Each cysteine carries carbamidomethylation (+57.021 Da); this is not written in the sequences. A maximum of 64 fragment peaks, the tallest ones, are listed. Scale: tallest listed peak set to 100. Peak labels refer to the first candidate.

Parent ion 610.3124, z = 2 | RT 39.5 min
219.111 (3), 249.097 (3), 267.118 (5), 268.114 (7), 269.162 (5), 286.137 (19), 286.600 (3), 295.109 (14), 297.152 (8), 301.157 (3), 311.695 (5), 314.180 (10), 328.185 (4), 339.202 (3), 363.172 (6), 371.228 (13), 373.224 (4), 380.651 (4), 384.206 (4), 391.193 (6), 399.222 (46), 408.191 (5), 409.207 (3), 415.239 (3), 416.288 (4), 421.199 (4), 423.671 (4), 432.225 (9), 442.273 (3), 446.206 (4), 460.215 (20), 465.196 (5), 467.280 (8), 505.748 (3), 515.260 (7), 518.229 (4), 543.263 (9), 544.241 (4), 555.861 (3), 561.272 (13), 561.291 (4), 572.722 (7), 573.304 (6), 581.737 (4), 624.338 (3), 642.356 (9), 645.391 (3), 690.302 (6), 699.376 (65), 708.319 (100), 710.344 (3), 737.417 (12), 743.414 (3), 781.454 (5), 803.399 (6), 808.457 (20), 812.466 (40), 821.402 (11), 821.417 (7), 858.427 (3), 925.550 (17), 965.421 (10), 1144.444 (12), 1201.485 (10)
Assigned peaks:
708.319 → y7
399.222 → b4
808.457 → b9
460.215 → internal PGAAY
286.137 → b3
371.228 → a4
737.417 → b8
821.402 → y8
297.152 → internal PGAA
690.302 → y7-H2O
465.196 → y4-H2O
328.185 → internal DVI
339.202 → internal LPGA
Proposed sequence: ADVILPGAAYTE, 85%
Theoretical neutral mass: 1218.6132 Da; Cleavages seen: 5 of 11; Neutral mass: 1218.610 Da; Termini: one end was not made by the enzyme; Order taken from the database: A1-V3, P6-A8, Y10-E12

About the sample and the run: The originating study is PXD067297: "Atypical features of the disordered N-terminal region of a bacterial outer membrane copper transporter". Sample: Caulobacter vibrioides NA1000. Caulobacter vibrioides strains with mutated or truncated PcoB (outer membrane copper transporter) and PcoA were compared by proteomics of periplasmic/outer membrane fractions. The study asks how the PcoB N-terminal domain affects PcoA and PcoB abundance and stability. The sample: strain: NA1000; medium: PYE. Protease used: trypsin. The instrument used was timsTOF Pro.